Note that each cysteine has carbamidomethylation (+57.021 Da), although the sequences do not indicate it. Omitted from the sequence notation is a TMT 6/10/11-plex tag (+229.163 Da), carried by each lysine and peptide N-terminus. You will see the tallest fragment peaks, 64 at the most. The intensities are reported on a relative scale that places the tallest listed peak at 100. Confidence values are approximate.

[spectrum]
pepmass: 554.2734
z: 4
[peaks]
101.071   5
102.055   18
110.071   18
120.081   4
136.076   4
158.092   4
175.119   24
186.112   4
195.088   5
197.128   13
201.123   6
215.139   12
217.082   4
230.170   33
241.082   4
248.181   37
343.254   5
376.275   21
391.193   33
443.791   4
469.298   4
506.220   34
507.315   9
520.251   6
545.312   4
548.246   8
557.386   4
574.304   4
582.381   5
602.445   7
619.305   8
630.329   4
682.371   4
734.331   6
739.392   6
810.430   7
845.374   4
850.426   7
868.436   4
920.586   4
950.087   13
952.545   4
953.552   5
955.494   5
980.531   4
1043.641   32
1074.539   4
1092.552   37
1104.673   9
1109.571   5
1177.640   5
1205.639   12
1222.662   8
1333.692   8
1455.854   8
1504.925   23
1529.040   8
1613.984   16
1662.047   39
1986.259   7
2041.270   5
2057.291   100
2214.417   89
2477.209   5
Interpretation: ELEGHISDLQEDLDSER
P(correct): 0.90
PTMs: only the fixed ones | Molecular formula: C89[13C]4H149N24[15N]O37 | Precursor mass error: -0.3 ppm | Intensity explained: 28% | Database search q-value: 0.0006 | Source protein: Myosin-11 (MYH11, P35749) | Species: Homo sapiens | Order not shown by the fragments: E1-E11, S15-E16
Fragment assignments: imm Q at 101.071 | imm E at 102.055 | imm H at 110.071 | y1-NH3 at 158.092 | y1 at 175.119 | intact tag at 230.170 | y3 at 391.193 | y4 at 506.220 | y5 at 619.305 | y6 at 734.331 | b8-H2O at 1092.552 | b9-H2O at 1205.639 | b10-H2O at 1333.692

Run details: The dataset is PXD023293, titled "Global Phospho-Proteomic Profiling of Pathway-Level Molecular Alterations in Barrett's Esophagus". Taxon: Homo sapiens. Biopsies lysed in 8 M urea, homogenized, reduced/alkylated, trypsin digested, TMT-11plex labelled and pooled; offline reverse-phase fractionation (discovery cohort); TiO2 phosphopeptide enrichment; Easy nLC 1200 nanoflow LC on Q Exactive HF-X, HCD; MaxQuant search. Sample details: material: esophageal biopsy; multiplexed: Barrett's esophagus, paired adjacent normal and non-Barrett's control biopsies. For digestion, trypsin was used. Instrument: Q Exactive HF-X. These are deconvoluted peaks, so an ion of higher charge, the precursor included, can appear at its 1+ m/z.